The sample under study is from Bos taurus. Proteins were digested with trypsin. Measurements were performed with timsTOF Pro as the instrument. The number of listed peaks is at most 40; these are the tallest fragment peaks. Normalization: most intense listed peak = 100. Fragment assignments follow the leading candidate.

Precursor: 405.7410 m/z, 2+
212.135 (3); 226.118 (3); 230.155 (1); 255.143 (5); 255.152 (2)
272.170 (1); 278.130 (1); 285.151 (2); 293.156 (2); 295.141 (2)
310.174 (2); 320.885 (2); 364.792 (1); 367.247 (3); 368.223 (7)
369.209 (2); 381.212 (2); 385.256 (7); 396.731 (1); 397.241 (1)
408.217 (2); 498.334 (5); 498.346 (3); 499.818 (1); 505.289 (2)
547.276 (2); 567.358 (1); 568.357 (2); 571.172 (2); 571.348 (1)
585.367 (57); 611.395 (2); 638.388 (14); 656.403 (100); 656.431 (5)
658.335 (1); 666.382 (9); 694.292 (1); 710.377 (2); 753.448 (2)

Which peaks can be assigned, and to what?
y2 272.17
y3 385.26
y4 498.33
y5 585.37
y6 656.40
y7 753.45
b3 226.12
y2-NH3 255.14
y3-NH3 368.22
y5-H2O 567.36
y6-H2O 638.39
b4-H2O 295.14
b5-H2O 408.22
parent-H2O++ 396.73
internal PASI 369.21

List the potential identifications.
- GPASILPR [very strong, 99%]

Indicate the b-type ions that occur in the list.
b3.

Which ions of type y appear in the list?
y2, y3, y4, y5, y6 and y7.